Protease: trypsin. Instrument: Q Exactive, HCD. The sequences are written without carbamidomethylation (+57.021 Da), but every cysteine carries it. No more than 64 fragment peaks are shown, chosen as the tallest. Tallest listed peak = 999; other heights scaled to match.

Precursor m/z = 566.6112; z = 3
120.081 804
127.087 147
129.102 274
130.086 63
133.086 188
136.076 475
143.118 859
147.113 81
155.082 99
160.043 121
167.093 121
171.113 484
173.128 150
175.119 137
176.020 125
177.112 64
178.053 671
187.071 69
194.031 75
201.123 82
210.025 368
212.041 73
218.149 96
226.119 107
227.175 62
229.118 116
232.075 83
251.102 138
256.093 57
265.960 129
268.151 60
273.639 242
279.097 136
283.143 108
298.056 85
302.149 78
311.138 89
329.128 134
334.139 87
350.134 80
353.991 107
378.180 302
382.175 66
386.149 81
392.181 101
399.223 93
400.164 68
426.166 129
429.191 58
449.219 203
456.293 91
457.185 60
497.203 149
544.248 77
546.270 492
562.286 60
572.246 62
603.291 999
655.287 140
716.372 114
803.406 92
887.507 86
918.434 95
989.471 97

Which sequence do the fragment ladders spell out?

The precursor at m/z 566.6112, charge 3+, has a neutral mass of 1696.812 Da.

Series: y; read from: C-terminus; start: water plus a proton (19.018):
y1 147.113: +128.095 = K
y2 218.149: +71.036 = A
y3 378.180: +160.031 = C(+57.02)
y4 449.219: +71.039 = A
y5 546.270: +97.051 = P
y6 603.291: +57.021 = G
y7 716.372: +113.081 = L/I
y8 803.406: +87.034 = S
y9 918.434: +115.028 = D
y10 989.471: +71.037 = A
Spacing between the final y ion and MH+: 708.35 = a gap, not read here

Reading the b ions from the N-terminus, with a proton (1.007) as the start:
b2 171.113: +170.106 = maybe A + V, or G + L/I; order not shown
b4 399.223: +228.110 = maybe D + L/I, or E + V, or M + P; order not shown
b5 562.286: +163.063 = Y

Between the cleavages of b 562.286 and y 989.471, by the precursor mass: 147.07 = F

Result: {170.106}{228.110}YFADSLGPACAK, incomplete where a mass is shown. Each L may be isoleucine.

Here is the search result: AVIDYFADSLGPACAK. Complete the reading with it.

170.106 = AV (calculated 170.106)
228.110 = ID (calculated 228.111)
Calculated mass 1696.813 Da; observed 1696.812 Da.

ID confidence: 99%
Matched peaks:
ion	m/z
y6+	603.291
a2+	143.118
imm F	120.081
y5+	546.270
b2+	171.113
imm Y	136.076
y3+	378.180
y1-H2O+	129.102
y5++	273.639
y4+	449.219
int(DYFA)	497.203
int(GP-CO)	127.087
int(DY-CO)	251.102
int(DY)	279.097
int(PAC)	329.128
int(DYF)	426.166
int(ID)	229.118
y7+	716.372
int(YF-CO)	283.143
int(GPA)	226.119
int(IDY)	392.181
int(GP)	155.082
y10+	989.471
y2+	218.149
y9+	918.434
b4+	399.223
y8+	803.406
int(YF)	311.138
int(FAD)	334.139
int(AC)	232.075
y2-NH3+	201.123
int(GPAC)	386.149
y1+	147.113
y6++	302.149
int(AD)	187.071
int(PACA)	400.164
int(YFA)	382.175
y1-NH3+	130.086
b5+	562.286